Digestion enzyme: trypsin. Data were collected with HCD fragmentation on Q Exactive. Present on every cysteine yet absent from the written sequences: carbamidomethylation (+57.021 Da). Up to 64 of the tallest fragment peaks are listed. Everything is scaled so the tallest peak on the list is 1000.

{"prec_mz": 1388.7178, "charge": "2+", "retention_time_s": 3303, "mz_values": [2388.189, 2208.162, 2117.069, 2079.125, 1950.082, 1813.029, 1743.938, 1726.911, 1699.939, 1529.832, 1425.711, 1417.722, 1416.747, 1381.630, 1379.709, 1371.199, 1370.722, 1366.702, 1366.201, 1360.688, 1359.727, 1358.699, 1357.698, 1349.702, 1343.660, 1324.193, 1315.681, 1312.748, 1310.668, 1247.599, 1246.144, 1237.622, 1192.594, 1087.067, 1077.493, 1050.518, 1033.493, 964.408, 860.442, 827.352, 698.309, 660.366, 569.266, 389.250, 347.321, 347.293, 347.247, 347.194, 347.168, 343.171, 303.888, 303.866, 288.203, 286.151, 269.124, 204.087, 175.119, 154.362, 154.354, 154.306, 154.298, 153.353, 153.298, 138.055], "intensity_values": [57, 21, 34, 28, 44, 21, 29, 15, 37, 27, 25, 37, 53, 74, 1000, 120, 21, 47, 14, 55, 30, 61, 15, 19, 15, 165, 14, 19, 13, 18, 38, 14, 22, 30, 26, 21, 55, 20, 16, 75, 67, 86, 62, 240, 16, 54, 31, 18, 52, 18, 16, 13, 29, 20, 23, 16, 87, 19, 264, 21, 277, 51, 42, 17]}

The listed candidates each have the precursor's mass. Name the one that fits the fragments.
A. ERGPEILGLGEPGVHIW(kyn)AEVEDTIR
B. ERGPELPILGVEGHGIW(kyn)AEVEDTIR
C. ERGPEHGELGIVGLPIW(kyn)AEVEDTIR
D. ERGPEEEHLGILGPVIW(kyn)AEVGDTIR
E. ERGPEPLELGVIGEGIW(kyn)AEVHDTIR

D = ERGPEEEHLGILGPVIW(kyn)AEVGDTIR. Totals of matched b and y ions: 10 for A, 10 for B, 10 for C, 28 for D and 10 for E.

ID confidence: 0.90
Marked peaks:
ion	m/z
y1	175.119
b2-17	269.124
b2	286.151
y2	288.203
b3	343.171
y3	389.250
b5	569.266
y6	660.366
b6	698.309
b7	827.352
y8	860.442
b8	964.408
y9-17	1033.493
y9	1050.518
b9	1077.493
y23-17(2+)	1237.622
y23(2+)	1246.144
b11	1247.599
y24-17(2+)	1315.681
y24(2+)	1324.193
b12-17	1343.660
y12	1359.727
b12	1360.688
precursor-18(2+)	1379.709
y13	1416.747
y14	1529.832
y16	1699.939
b16	1726.911
y17	1813.029
y18	1950.082
y19	2079.125
b19	2117.069
y20	2208.162
b22	2388.189